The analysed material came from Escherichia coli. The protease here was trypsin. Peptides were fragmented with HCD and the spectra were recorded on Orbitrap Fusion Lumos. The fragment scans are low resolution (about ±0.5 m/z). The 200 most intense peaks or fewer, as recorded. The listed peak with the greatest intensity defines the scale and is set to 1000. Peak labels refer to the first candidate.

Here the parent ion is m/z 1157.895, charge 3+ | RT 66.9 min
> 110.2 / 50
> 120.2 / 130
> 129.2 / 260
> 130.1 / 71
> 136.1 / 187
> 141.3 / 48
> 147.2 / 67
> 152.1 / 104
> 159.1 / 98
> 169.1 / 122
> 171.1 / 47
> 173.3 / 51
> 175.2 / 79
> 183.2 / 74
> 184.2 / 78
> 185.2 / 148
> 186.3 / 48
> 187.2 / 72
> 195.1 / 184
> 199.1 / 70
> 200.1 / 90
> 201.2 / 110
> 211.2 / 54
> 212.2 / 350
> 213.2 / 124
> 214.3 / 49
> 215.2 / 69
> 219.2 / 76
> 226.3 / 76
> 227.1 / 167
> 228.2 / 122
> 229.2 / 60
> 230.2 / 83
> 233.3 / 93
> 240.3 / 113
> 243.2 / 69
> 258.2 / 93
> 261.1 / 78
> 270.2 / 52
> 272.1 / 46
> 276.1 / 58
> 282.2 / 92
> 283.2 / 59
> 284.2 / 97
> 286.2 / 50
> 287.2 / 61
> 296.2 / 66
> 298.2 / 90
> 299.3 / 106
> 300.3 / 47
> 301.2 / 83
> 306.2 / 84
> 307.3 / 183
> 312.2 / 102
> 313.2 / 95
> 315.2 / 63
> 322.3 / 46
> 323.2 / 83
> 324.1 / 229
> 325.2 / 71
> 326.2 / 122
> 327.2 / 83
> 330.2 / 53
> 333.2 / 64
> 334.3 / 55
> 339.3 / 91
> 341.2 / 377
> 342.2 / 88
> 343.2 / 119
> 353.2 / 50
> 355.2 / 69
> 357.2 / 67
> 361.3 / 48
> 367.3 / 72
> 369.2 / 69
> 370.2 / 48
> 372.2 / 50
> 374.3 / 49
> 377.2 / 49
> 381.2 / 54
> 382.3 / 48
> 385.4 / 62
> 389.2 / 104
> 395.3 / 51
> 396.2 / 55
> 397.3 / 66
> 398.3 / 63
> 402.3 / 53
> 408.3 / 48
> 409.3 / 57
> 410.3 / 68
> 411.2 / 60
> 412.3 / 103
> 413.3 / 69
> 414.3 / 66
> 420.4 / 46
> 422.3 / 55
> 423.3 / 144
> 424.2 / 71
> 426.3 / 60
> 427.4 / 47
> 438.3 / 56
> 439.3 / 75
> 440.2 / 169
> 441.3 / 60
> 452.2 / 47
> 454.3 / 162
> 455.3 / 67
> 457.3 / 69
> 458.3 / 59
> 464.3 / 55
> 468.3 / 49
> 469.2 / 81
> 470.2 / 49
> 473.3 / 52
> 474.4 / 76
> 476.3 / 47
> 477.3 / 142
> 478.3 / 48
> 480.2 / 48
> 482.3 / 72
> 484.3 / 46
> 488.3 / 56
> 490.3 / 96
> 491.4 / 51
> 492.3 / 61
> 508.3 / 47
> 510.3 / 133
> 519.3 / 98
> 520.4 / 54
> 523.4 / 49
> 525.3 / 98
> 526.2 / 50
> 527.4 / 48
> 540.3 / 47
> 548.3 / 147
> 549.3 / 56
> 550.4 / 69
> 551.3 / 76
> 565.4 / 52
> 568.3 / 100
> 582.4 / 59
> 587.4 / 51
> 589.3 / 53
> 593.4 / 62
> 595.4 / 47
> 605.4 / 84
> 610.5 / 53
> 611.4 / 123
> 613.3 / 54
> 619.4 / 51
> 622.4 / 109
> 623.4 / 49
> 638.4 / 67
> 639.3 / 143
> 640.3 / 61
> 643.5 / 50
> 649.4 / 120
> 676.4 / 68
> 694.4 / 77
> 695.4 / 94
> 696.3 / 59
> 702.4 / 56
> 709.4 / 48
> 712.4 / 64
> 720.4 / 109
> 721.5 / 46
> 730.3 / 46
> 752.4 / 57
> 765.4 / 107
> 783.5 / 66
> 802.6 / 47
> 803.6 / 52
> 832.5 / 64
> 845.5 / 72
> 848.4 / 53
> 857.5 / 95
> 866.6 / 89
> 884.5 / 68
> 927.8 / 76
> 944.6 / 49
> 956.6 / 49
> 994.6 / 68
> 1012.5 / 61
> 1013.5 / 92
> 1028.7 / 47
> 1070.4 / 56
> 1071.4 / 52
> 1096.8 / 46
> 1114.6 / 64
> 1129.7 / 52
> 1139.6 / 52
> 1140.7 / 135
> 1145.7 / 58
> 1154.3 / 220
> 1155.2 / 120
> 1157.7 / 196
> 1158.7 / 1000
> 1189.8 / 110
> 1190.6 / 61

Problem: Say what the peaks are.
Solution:
* 147.2 = y1
* 307.3 = y2
* 477.3 = y4
* 548.3 = y5
* 695.4 = y6
* 832.5 = y7
* 1013.5 = y17(2+)
* 1154.3 = y20(2+)
* 1189.8 = y21(2+)
* 212.2 = b2
* 341.2 = b3
* 440.2 = b4
* 568.3 = b5
* 639.3 = b6
* 129.2 = y1-H2O
* 323.2 = b3-H2O
* 324.1 = b3-NH3
* 422.3 = b4-H2O
* 110.2 = immonium H
* 120.2 = immonium F
* 136.1 = immonium Y
* 441.3 = b4+i
* 478.3 = y4+i
* 549.3 = y5+i
* 640.3 = b6+i

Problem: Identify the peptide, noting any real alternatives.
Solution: NPEVQALLNDAPALGDYLDEESREHFAGLC(cam)K
Estimated confidence: fairly confident, 90%

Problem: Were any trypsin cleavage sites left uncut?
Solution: The missed-cleavage count is 1, with no cut after R23.

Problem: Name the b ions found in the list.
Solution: b2, b3, b4, b5 and b6.

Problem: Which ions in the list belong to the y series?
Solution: y1, y2, y4, y5, y6, y7, y17, y20 and y21.

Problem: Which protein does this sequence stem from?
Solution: Histidine--tRNA ligase (hisS, P60908), residues 212 to 242.